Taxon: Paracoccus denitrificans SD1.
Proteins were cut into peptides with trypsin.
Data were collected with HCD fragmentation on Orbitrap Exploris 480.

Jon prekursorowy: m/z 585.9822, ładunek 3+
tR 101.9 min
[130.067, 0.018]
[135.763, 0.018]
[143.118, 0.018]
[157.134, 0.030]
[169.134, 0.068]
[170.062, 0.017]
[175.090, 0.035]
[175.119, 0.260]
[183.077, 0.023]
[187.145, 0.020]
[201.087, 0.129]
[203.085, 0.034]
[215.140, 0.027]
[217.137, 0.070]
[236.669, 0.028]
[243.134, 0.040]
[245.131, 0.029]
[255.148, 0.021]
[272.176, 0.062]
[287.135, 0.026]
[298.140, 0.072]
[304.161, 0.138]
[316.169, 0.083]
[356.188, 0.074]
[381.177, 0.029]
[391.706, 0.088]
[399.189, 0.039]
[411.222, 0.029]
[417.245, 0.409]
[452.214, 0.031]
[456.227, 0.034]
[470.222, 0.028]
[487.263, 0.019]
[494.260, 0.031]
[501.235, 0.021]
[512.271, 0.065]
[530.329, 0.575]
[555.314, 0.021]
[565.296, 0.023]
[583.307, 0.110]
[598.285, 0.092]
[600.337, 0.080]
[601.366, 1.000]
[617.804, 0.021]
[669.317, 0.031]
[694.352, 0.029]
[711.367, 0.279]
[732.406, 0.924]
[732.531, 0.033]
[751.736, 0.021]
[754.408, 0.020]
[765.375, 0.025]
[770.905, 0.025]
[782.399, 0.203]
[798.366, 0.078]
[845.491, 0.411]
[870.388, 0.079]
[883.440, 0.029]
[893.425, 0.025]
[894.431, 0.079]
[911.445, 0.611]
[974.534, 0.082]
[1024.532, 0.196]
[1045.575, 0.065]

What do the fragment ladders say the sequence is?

The precursor m/z of 585.9822 at charge 3+ translates to a neutral mass of 1754.925 Da.

Here is the y series, read from the C-terminus and starting from water plus a proton (19.018):
y1 175.119: +156.101 = R
y2 304.161: +129.042 = E
y3 417.245: +113.084 = L/I
y4 530.329: +113.084 = L/I
y5 601.366: +71.037 = A
y6 732.406: +131.040 = M
y7 845.491: +113.085 = L/I
y8 974.534: +129.043 = E
y9 1045.575: +71.041 = A
What remains between the final y ion and the whole peptide (MH+)? 710.36 = unidentified residues

b series | from N-terminus | start H+ (1.007):
b 411.222: +410.215 = unidentified residues
b 512.271: +101.049 = T
b 583.307: +71.036 = A
b 711.367: +128.060 = Q
b 782.399: +71.032 = A
b 911.445: +129.046 = E
b 1024.532: +113.087 = L/I

Putting the steps together: <410.215>TAQAELMALLER. This is not a full sequence. L is written for L/I.

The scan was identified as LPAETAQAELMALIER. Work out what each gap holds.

Gap 410.215 -> LPAE (410.217)
Calculated mass 1754.924 Da; observed 1754.925 Da.

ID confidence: 0.98
Fragment matches: 601.366 y5+; 732.406 y6+; 911.445 b9+; 530.329 y4+; 845.491 y7+; 417.245 y3+; 711.367 b7+; 175.119 y1+; 782.399 b8+; 1024.532 b10+; 304.161 y2+; 201.087 int. AE; 583.307 b6+; 598.285 int. PAETAQ; 316.169 int. LMA; 974.534 y8+; 298.140 int. PAE; 217.137 int. LM-CO; 1045.575 y9+; 512.271 b5+; 243.134 int. EL; 399.189 int. PAET; 175.090 int. MA-CO; 203.085 int. MA; 494.260 b5-H2O+; 245.131 int. LM; 411.222 b4+; 470.222 int. PAETA; 215.140 int. EL-CO; 287.135 y2-NH3+; 765.375 b8-NH3+; 565.296 b6-H2O+; 183.077 int. AE-H2O; 555.314 a6+; 754.408 a8+